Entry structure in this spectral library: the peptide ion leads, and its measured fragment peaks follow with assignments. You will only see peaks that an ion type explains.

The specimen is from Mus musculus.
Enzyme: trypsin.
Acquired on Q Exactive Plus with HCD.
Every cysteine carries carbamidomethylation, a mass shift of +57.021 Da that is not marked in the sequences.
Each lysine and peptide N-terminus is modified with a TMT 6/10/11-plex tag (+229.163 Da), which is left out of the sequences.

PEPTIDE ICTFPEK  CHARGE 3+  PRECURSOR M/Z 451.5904
(120.081,100%) [Imm-F]
(376.274,51%) [y1]
(230.169,48%) [cleaved tag]
(602.369,36%) [y3]
(505.316,27%) [y2]
(503.283,26%) [b2]
(604.331,24%) [b3]
(343.253,22%) [b1]
(301.688,17%) [y3 2+]
(576.335,13%) [a3]
(586.320,12%) [b3-H2O]
(315.258,10%) [a1]
(475.287,5%) [a2]
(487.305,4%) [y2-H2O]
(102.055,3%) [Imm-E]
(733.389,2%) [b4-H2O]
(133.043,2%) [Imm-C(cam)]
Reliability: secure

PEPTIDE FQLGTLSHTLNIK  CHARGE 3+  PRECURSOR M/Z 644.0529
(110.071,100%) [Imm-H]
(230.169,56%) [cleaved tag]
(376.274,56%) [y1]
(603.401,33%) [y3]
(776.447,28%) [b5]
(716.484,27%) [y4]
(976.562,25%) [b7]
(505.295,20%) [b2]
(489.358,18%) [y2]
(638.384,18%) [p-NH3 3+]
(817.530,17%) [y5]
(120.081,15%) [Imm-F]
(889.530,14%) [b6]
(675.400,13%) [b4]
(598.833,12%) [b9-H2O 2+]
(958.551,11%) [b7-H2O]
(377.238,11%) [b1]
(225.097,10%) [internal-SH]
(618.379,10%) [b3]
(758.436,9%) [b5-H2O]
(607.837,8%) [b9 2+]
(239.113,8%) [internal-HT]
(638.049,8%) [p-H2O 3+]
(197.103,7%) [internal-SH-CO]
(748.451,7%) [a5]
(548.309,6%) [b8-H2O 2+]
(468.794,6%) [y6-H2O 2+]
(221.102,5%) [internal-HT-H2O]
(349.242,5%) [a1]
(871.519,5%) [b6-H2O]
(586.375,4%) [y3-NH3]
(948.567,4%) [a7]
(308.134,4%) [internal-SHT-H2O]
(861.538,3%) [a6]
(326.144,3%) [internal-SHT]
Reliability: secure